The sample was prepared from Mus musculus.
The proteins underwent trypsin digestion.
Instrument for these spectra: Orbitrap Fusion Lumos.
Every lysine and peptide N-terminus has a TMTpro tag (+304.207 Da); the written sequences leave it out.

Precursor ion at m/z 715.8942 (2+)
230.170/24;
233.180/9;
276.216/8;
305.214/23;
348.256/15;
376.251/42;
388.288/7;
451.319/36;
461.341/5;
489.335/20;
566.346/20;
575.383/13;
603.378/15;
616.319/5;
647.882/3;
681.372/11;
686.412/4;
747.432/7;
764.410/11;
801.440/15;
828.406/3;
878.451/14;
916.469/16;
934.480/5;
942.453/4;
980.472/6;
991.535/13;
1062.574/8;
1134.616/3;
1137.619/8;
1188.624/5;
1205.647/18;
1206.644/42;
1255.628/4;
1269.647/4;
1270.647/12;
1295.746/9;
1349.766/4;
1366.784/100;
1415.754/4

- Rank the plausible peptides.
  ALNM[+15.9949]DDK
Chance of being right: 99%

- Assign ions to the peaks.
  cleaved tag 305.214, a_1 348.256, b_1 376.251, y_1 451.319, a_2 461.341, b_2 489.335, y_2 566.346, a_3 575.383, b_3 603.378, y_3 681.372, b_4-CH4SO 686.412, y_4-CH4SO 764.410, b_5-CH4SO 801.440, y_4 828.406, y_5-CH4SO 878.451, b_6-CH4SO 916.469, y_5 942.453, b_6 980.472, y_6-CH4SO 991.535

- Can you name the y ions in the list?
  y1, y2, y3, y4 and y5.